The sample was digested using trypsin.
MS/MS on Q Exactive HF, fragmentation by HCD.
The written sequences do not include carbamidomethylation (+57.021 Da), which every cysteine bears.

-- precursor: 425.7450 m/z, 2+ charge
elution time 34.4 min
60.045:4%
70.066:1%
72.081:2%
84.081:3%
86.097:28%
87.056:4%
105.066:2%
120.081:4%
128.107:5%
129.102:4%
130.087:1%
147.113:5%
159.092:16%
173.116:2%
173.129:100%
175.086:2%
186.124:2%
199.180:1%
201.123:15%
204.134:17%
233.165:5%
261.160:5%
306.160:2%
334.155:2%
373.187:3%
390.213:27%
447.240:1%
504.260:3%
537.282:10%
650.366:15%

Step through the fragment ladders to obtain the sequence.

The precursor sits at m/z 425.7450 with charge 2+, so the neutral mass is 849.475 Da.

Start at 19.018 (water plus a proton) and follow the y series from the C-terminus:
y1 147.113: +128.095 = K
y2 204.134: +57.021 = G
y3 390.213: +186.079 = W
y4 537.282: +147.069 = F
y5 650.366: +113.084 = L/I
Gap between the last y ion and the whole peptide (MH+): 200.12 = maybe L/I + S, or T + V; order not shown

Combined: [gap 200.12]LFWGK. These steps give only the mass of each gap. Any L could be I.

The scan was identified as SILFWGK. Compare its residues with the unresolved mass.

200.12 Da is SI, whose residues add up to 200.116.
The whole peptide comes to 849.475 Da, against 849.475 measured.

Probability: 0.99
Fragment annotation:
ion	m/z
a1	60.045
imm(K-17)	84.081
imm(L/I)	86.097
imm(F)	120.081
y1-18	129.102
y1-17	130.087
y1	147.113
imm(W)	159.092
a2	173.129
y2-18	186.124
b2	201.123
y2	204.134
internal LF-28	233.165
internal LF	261.160
internal FW-28	306.160
internal FW	334.155
y3-17	373.187
y3	390.213
internal LFW	447.240
internal LFWG	504.260
y4	537.282
y5	650.366